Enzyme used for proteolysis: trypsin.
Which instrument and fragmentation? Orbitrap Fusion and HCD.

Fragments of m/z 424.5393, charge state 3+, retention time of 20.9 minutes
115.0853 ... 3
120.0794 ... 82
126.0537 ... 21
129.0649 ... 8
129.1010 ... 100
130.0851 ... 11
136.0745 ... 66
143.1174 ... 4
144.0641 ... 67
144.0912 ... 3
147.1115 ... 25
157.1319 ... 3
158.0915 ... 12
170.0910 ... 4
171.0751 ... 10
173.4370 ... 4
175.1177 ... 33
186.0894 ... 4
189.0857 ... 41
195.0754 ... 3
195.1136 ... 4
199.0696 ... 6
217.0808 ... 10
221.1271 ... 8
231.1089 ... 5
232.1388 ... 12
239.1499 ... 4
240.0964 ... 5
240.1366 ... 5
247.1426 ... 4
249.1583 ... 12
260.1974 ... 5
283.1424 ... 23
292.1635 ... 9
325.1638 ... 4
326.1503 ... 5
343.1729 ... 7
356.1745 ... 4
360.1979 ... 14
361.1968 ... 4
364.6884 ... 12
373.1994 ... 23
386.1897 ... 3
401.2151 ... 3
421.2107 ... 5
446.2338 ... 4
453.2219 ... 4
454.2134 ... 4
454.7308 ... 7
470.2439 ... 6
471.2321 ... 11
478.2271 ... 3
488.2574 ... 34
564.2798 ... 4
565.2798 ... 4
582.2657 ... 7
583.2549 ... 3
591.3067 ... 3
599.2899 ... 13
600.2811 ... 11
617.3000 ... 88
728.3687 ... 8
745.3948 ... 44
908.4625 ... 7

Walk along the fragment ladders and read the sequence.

Precursor at m/z 424.5393 and 3+, hence neutral mass 1270.596 Da.

The y series goes from the C-terminus, and its starting value is water plus a proton (19.018):
y1 175.1177: +156.0999 = R
y2 232.1388: +57.0211 = G
y3 360.1979: +128.0591 = Q
y4 488.2574: +128.0595 = Q
y5 617.3000: +129.0426 = E
y6 745.3948: +128.0948 = K
y7 908.4625: +163.0677 = Y
Step from the last y ion to MH+: 363.14 = a gap of unknown composition

From these steps alone: (363.14 Da)YKEQQGR.

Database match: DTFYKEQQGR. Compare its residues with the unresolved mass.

- DTF: calculated 363.143, observed 363.14
Its calculated mass is 1270.594 Da, and the precursor gives 1270.596.

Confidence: very high, 99%
Identified fragments: 617.3000 is y5 | 120.0794 is F immonium | 136.0745 is Y immonium | 745.3948 is y6 | 189.0857 is a2 | 488.2574 is y4 | 175.1177 is y1 | 373.1994 is y6(2+) | 360.1979 is y3 | 599.2899 is y5-H2O | 232.1388 is y2 | 158.0915 is y1-NH3 | 364.6884 is y6-NH3(2+) | 471.2321 is y4-NH3 | 600.2811 is y5-NH3 | 217.0808 is b2 | 292.1635 is internal YK | 728.3687 is y6-NH3 | 908.4625 is y7 | 454.7308 is y7(2+) | 343.1729 is y3-NH3 | 470.2439 is y4-H2O | 199.0696 is b2-H2O